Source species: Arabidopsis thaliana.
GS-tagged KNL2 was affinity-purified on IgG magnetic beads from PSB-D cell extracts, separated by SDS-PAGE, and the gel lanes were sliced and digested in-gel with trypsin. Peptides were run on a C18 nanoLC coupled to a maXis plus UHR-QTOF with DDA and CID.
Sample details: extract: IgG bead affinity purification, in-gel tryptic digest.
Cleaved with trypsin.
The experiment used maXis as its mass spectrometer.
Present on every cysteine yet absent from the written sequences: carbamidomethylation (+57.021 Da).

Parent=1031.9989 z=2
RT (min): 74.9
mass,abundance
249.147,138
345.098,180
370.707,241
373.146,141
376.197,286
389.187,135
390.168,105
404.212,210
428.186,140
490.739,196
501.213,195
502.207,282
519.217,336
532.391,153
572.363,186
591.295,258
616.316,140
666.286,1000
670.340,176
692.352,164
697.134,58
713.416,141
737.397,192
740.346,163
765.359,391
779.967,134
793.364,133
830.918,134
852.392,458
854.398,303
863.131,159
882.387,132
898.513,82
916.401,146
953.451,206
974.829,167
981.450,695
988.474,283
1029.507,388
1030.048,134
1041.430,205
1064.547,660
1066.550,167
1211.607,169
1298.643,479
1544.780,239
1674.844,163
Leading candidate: [Delta:H(2)C(2)]-NYSQFVSFPIYTWQEK
Conf.: low
Observed mass: 2061.983 Da
Labelled peaks: y3 = 404.212, y6 = 854.398, y8 = 1064.547, y9 = 1211.607, y10 = 1298.643, y12 = 1544.780, b4 = 519.217, b5 = 666.286, b6 = 765.359, b7 = 852.392, y15-NH3^2 = 953.451, b3-H2O = 373.146, b4-H2O = 501.213, b8-H2O = 981.450